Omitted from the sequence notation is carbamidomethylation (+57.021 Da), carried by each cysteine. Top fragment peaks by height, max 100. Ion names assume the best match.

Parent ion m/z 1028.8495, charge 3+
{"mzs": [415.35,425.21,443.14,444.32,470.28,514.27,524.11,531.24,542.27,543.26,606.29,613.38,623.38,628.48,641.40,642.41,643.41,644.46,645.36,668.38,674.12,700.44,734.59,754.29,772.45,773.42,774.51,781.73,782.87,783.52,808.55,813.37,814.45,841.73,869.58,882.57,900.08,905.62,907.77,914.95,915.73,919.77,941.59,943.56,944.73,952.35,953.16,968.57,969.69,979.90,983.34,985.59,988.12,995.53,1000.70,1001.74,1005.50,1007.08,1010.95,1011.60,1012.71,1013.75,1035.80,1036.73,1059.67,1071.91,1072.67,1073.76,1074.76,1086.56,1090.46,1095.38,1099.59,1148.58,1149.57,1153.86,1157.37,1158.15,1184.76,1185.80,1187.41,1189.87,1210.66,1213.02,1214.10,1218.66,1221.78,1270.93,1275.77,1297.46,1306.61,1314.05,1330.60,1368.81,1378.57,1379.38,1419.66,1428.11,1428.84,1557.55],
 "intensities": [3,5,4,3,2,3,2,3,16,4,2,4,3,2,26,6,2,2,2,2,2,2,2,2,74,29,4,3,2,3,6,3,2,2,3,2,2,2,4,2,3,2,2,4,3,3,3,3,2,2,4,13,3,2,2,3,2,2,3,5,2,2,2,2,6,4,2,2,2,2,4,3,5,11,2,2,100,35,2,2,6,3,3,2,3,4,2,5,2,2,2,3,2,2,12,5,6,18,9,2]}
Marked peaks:
- y7, 772.45
- y7 iso1, 773.42
- b8, 943.56
- b8 iso1, 944.73
- y9, 968.57
- y9 iso1, 969.69
- b9, 1090.46
- b20++, 1157.37
- b11, 1275.77
- b24++, 1378.57
- b25++ or y25++, 1428.11
Candidates:
- QTALDDWIFQGTFDVEHLPVPESEVVL (90%)
Calculated mass: 3083.5128 Da | Share of listed intensity explained: 42% | Bonds covered: 6 of 26 | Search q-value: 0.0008

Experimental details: Source organism: Cutibacterium granulosum DSM 20700. Digested with trypsin. Fragmentation was carried out by CID, with Orbitrap Fusion Lumos as the instrument. Fragment masses are of low resolution, good to about 0.5 m/z.